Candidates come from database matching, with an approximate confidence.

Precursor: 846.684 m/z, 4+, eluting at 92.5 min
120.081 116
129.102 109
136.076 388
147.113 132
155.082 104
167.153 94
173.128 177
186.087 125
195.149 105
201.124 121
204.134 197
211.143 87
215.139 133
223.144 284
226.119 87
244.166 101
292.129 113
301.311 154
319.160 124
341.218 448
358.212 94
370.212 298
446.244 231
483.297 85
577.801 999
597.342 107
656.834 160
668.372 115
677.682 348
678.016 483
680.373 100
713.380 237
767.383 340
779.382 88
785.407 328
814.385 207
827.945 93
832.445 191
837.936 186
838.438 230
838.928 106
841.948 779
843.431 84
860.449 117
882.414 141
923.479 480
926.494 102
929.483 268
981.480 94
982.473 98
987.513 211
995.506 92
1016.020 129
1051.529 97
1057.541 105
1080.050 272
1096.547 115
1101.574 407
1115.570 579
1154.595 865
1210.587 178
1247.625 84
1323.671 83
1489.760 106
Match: REELERVCSPIISGLYQGAGAPGAGGFGAQAPPK (very likely)
Formula: C148H235N43O46S
Calculated mass: 3382.7092 Da
Bond coverage: 16 of 33
Neutral mass: 3382.707 Da
Residues whose order the peaks leave open: R1-I11, S13-G14, G23-A24, G25-F27, G28-A31
Annotated peaks: 120.08 F immonium, 129.10 y1-18, 136.08 Y immonium, 147.11 y1, 155.08 PG internal, 173.13 IS-28 internal, 186.09 QG internal, 201.12 IS internal, 211.14 PI internal, 226.12 GAP internal, 244.17 y2, 292.13 YQ internal, 341.22 y3, 577.80 y13^2, 656.83 b11^2, 668.37 y7, 677.68 b18^3, 678.02 b18^3 13C, 713.38 b12^2, 785.41 b14^2, 841.95 b15^2, 923.48 b16^2, 929.48 y10, 987.51 b17^2, 1016.02 b18^2, 1051.53 b19^2, 1057.54 y12, 1080.05 b20^2, 1115.57 b21^2, 1154.60 y13, 1247.63 b25-18^2

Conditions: Sampled organism(s): Mus musculus. Experimental condition: strain: C57BL/10J; extract: SDS lysate, MED FASP LysC and trypsin digest. Cleaved with trypsin. Spectra from Q Exactive HF, fragmentation method HCD.